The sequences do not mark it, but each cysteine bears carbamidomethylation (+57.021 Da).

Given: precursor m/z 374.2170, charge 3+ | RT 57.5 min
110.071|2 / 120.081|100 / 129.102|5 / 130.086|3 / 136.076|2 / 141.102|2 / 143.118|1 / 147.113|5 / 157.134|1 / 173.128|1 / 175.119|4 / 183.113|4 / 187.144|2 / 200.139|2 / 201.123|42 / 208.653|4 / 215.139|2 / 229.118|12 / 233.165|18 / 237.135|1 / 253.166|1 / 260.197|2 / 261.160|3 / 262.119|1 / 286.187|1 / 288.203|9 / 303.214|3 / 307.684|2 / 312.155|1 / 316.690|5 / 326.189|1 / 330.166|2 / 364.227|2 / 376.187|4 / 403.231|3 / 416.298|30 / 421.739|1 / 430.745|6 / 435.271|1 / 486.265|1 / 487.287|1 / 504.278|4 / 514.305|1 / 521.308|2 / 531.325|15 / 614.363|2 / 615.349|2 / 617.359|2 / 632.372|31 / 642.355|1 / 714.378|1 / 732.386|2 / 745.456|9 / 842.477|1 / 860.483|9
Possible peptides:
* FLDLTDIRK, probability 99%
Mods: none
Formula: C51H85N13O15
Error: +0.3 ppm
Bonds covered: 8 of 8
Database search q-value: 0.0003
Neutral mass: 1119.629 Da
Fragment matches:
- imm(F), 120.081
- y1-H2O, 129.102
- y1-NH3, 130.086
- y1, 147.113
- int LT-CO, 187.144
- y3-NH3²⁺, 200.139
- int LD-CO, 201.123
- y3²⁺, 208.653
- int LT, 215.139
- int LD, 229.118
- a2, 233.165
- b2, 261.160
- y2-NH3, 286.187
- y2, 303.214
- y5-H2O²⁺, 307.684
- int DLT-H2O, 312.155
- y5²⁺, 316.690
- int DLT, 330.166
- y6-H2O²⁺, 364.227
- b3, 376.187
- y3, 416.298
- y7-H2O²⁺, 421.739
- y7²⁺, 430.745
- int TDIR, 486.265
- y8²⁺, 487.287
- y4, 531.325
- y5-H2O, 614.363
- y5-NH3, 615.349
- y5, 632.372
- y6, 745.456
- y7-H2O, 842.477
- y7, 860.483

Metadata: The digest was prepared with trypsin. Spectra were recorded on Orbitrap Exploris 480 using HCD fragmentation.